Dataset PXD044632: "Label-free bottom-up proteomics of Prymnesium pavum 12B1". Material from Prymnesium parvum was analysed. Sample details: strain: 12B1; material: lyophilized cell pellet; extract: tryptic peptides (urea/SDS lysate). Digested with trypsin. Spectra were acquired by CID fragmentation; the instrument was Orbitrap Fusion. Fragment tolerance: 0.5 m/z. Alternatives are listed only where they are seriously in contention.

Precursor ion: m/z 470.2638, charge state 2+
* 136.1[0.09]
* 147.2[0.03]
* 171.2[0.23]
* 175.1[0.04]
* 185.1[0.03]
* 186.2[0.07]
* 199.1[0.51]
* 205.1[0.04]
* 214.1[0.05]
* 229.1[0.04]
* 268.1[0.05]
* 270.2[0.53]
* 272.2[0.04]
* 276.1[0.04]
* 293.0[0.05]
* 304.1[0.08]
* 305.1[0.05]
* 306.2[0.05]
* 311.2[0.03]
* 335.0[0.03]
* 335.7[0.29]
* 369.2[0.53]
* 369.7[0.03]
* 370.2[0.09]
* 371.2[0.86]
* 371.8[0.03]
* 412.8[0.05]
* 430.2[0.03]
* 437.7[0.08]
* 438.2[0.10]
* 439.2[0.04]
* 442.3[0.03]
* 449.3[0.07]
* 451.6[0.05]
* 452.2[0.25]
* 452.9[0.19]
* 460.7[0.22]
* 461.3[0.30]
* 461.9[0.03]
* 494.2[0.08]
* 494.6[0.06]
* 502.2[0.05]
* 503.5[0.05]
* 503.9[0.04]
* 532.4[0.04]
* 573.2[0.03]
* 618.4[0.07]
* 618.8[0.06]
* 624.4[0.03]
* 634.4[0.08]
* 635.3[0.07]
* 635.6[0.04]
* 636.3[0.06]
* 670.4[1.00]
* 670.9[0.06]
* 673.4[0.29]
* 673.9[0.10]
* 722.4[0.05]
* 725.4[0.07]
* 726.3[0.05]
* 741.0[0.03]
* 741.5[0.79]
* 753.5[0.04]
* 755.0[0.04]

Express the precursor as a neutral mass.
938.513 Da, the result of (m/z minus 1.00728) times 2.

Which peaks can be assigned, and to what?
mz,ion
175.1,y1+ +R
304.1,y2+ +E
502.2,y4+ +PT
670.4,y6+ +PA
335.7,y6++
741.5,y7+ +A
371.2,y7++
199.1,b2+ +VV
270.2,b3+ +A
438.2,b5+ +PA
618.4,b7-H2O+
171.2,a2+
461.3,p-H2O++

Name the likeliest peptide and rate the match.
1. VVAPAPTER 0.99

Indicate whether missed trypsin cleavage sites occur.
No.